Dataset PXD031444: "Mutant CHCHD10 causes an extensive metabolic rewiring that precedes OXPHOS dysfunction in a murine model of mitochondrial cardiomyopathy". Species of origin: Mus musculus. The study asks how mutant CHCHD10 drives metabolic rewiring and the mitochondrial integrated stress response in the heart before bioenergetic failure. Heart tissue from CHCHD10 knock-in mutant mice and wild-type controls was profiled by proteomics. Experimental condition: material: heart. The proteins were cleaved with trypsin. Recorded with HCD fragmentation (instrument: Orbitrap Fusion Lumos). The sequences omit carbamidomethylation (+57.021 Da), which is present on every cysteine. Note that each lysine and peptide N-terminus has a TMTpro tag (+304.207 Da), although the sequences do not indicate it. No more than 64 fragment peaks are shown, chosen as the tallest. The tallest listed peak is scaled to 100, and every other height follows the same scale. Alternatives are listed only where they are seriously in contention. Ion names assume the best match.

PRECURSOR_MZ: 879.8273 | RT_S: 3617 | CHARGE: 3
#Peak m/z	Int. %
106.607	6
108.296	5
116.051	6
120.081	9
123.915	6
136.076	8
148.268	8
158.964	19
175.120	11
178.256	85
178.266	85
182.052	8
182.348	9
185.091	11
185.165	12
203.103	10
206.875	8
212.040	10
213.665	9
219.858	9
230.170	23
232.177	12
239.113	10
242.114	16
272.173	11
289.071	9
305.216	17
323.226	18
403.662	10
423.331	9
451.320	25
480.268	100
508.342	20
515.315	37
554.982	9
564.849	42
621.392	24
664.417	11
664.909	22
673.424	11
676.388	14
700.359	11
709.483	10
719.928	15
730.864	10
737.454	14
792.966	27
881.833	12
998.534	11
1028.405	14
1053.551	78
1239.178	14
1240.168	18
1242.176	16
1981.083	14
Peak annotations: imm(F) (120.081); imm(Y) (136.076); y1 (175.120); y2 (272.173); tag ion (305.216); y4 (480.268); b3++ (515.315); b4++ (564.849); b5++ (621.392); b6++ (664.909); b7-H2O++ (719.928); b8++ (792.966); y9 (1053.551)
Suggested sequence: KYEVLSQQPFTLDHAPR [0.99]
Mods: only the fixed ones | Chemical formula: C108[13C]14H191N27[15N]4O33 | Calculated monoisotopic mass: 2636.4572 Da | Explained intensity: 38% | Bonds covered: 8 of 16 | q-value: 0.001